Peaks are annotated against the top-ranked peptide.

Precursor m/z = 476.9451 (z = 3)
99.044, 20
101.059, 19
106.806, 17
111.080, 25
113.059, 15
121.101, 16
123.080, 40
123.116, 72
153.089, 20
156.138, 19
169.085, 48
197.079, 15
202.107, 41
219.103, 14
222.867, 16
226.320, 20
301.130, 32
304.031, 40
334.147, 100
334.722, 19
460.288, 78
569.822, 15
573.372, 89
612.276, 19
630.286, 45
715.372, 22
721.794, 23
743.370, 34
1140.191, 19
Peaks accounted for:
301.130: b2+
334.722: y6-H2O++
460.288: y4+
573.372: y5+
612.276: b5-H2O+
630.286: b5+
715.372: a6+
743.370: b6+
Candidates:
#1 HYTLDLLLTALR | highly likely
Monoisotopic mass: 1427.8136 Da
Precursor error: -0.1 ppm
Explained intensity: 35%
Bonds covered: 5 of 11
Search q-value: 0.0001
Source protein: Ubiquitin conjugating enzyme E2, putative (TGME49_310040, S8GCV6)
Organism: Toxoplasma gondii
Observed mass: 1427.813 Da

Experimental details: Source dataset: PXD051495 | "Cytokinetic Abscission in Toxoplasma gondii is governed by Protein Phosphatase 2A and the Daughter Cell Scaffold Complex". Species of origin: Toxoplasma gondii. Cleavage enzyme: trypsin. The measurements were made on Q Exactive HF.